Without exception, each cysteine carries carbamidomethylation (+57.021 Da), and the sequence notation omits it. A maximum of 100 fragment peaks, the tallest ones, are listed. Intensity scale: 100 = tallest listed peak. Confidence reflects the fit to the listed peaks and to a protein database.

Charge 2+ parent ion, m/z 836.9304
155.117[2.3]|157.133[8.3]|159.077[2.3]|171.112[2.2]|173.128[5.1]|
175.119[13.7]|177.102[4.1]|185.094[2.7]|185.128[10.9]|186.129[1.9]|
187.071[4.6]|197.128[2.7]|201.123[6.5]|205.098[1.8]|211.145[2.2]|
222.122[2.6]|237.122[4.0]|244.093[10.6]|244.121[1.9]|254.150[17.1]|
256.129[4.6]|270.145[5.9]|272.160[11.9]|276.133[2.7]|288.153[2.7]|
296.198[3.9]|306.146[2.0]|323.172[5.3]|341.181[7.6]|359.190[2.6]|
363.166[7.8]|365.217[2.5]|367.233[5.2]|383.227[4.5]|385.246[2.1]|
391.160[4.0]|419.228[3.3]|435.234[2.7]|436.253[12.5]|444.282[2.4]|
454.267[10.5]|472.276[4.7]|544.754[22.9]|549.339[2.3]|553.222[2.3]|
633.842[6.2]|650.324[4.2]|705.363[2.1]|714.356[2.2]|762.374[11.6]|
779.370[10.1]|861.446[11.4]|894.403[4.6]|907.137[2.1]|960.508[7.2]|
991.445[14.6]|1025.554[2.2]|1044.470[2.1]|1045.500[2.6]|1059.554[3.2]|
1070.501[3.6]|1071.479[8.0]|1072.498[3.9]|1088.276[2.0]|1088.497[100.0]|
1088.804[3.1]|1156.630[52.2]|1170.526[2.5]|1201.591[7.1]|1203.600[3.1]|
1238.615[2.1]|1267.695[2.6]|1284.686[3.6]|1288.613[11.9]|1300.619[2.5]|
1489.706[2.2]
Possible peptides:
#1 ALSLSLPPDENTPYR	firm, 99%
PTMs: none; Chemical formula: C74H117N19O25; Matched intensity: 57%; Bond coverage: 10 of 14; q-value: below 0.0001; Protein match: Arylamine N-acetyltransferase (nhoA, Q1LE20); Protein positions: 145-159; Neutral mass: 1671.846 Da
Annotated peaks:
m/z 157.13: a2
m/z 173.13: int LS-CO
m/z 175.12: y1
m/z 185.13: b2
m/z 186.13: b2 M+1
m/z 201.12: int LS
m/z 211.15: int LP
m/z 244.09: int EN
m/z 254.15: b3-H2O
m/z 270.15: int SLS-H2O
m/z 272.16: b3
m/z 288.15: int SLS
m/z 367.23: b4-H2O
m/z 385.25: b4
m/z 435.23: y3
m/z 444.28: a5
m/z 454.27: b5-H2O
m/z 472.28: b5
m/z 544.75: y9++
m/z 553.22: int PPDEN
m/z 650.32: y5
m/z 779.37: y6
m/z 991.45: y8
m/z 1071.48: y9-NH3
m/z 1088.50: y9
m/z 1201.59: y10
m/z 1238.62: b12
m/z 1288.61: y11

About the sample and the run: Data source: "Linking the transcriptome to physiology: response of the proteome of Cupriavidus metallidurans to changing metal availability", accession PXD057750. Sample origin: Cupriavidus metallidurans CH34. Sample conditions: medium: Tris-buffered mineral salt medium with sodium gluconate. The proteins had been digested by trypsin. Tandem mass spectra were obtained on Orbitrap Exploris 480 by means of HCD fragmentation.